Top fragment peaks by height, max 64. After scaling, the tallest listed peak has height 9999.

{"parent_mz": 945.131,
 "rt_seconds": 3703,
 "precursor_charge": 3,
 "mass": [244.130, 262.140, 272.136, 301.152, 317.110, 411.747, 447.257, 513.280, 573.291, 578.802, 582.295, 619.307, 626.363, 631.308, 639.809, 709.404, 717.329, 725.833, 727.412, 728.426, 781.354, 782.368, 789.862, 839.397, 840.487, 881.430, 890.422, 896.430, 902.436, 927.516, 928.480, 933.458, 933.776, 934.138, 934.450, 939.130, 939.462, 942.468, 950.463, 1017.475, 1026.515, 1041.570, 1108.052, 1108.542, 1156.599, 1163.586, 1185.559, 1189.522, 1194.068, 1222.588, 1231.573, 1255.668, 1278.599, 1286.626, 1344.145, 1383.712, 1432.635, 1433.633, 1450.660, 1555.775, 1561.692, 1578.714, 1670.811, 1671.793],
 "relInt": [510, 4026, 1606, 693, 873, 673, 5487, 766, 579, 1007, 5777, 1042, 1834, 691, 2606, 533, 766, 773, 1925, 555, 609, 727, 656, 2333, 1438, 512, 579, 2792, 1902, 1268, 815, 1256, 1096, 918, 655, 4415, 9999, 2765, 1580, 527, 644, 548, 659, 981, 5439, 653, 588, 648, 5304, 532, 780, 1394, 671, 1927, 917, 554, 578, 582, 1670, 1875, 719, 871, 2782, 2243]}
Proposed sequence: RDGLALTLSNDVQGDDGRPAYGDGKDK, 0.99
Mods: none
Bonds covered: 17 of 26
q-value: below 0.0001
Neutral mass: 2832.371 Da
Peak assignments:
m/z 244.130: y2-H2O
m/z 262.140: y2
m/z 272.136: b2
m/z 301.152: y6-H2O^2+
m/z 317.110: internal SND
m/z 411.747: b8-H2O^2+
m/z 447.257: y4
m/z 513.280: b5
m/z 573.291: y11-H2O^2+
m/z 578.802: b11^2+
m/z 582.295: y11^2+
m/z 619.307: y6
m/z 626.363: b6
m/z 639.809: y12^2+
m/z 709.404: b7-H2O
m/z 725.833: y14^2+
m/z 727.412: b7
m/z 781.354: y15-NH3^2+
m/z 782.368: y7
m/z 789.862: y15^2+
m/z 839.397: y16^2+
m/z 933.458: b18-H2O^2+
m/z 939.130: precursor-H2O^3+
m/z 939.462: precursor-NH3^3+
m/z 942.468: b18^2+
m/z 950.463: y9
m/z 1026.515: b20^2+
m/z 1041.570: b10
m/z 1108.052: b21^2+
m/z 1156.599: b11
m/z 1163.586: y11
m/z 1185.559: b23-NH3^2+
m/z 1194.068: b23^2+
m/z 1222.588: b24^2+
m/z 1255.668: b12
m/z 1278.599: y12
m/z 1286.626: b25^2+
m/z 1344.145: b26^2+
m/z 1433.633: y14-NH3
m/z 1450.660: y14
m/z 1555.775: b15
m/z 1561.692: y15-NH3
m/z 1578.714: y15
m/z 1670.811: b16

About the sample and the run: Organism of origin: Bombyx mori. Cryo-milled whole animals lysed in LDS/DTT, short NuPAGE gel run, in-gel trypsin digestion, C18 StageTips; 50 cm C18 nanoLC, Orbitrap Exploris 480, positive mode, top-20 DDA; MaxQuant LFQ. The sample: material: whole animal; time: pupa, day 3 post-pupation; stage: pupa. Protease used: trypsin. Measured on Orbitrap Exploris 480 (HCD).